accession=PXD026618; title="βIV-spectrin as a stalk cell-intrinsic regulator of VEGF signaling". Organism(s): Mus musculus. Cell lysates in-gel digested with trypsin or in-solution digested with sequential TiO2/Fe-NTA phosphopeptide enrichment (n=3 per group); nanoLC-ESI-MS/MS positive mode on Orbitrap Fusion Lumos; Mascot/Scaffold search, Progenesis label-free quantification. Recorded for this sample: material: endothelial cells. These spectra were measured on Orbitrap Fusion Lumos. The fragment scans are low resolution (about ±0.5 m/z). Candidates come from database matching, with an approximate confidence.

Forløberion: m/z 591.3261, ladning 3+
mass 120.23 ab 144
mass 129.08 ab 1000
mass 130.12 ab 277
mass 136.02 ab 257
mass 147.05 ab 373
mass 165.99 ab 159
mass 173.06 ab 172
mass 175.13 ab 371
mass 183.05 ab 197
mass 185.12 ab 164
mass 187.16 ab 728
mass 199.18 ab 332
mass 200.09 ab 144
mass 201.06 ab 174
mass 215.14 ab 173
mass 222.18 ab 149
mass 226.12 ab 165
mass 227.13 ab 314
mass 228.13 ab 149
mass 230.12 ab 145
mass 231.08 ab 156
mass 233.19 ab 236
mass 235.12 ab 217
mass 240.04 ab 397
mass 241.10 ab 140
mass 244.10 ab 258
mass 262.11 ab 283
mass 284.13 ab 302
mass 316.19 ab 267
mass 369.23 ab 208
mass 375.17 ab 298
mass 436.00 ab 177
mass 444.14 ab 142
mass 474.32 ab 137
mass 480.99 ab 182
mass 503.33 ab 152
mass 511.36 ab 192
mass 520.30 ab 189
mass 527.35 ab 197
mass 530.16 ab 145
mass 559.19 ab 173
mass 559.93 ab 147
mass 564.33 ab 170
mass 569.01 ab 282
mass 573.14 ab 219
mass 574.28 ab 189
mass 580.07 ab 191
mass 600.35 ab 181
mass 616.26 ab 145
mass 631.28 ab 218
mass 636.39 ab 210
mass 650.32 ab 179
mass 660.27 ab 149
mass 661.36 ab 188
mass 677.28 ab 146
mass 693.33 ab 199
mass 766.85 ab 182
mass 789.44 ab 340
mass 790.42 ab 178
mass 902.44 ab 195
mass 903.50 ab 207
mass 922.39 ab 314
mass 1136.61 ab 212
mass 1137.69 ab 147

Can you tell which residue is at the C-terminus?
Lysine [K].

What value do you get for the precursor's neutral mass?
Mass (neutral) 1770.956 Da, computed as (m/z − 1.00728) × 3.

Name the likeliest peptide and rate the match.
{"(-17.03)-QKPEGLPHITDVVLDK": "confident"}

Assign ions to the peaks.
129.08 -> y1-H2O, 147.05 -> y1, 222.18 -> b2-H2O, 240.04 -> b2, 244.10 -> y2-H2O, 262.11 -> y2, 375.17 -> y3, 436.00 -> b8^2, 474.32 -> y4, 520.30 -> y9^2, 569.01 -> y10^2, 600.35 -> b11^2, 636.39 -> b6, 650.32 -> b12^2, 766.85 -> y14^2, 789.44 -> y7, 790.42 -> y7 13C, 902.44 -> y8, 1136.61 -> y10, 1137.69 -> y10 13C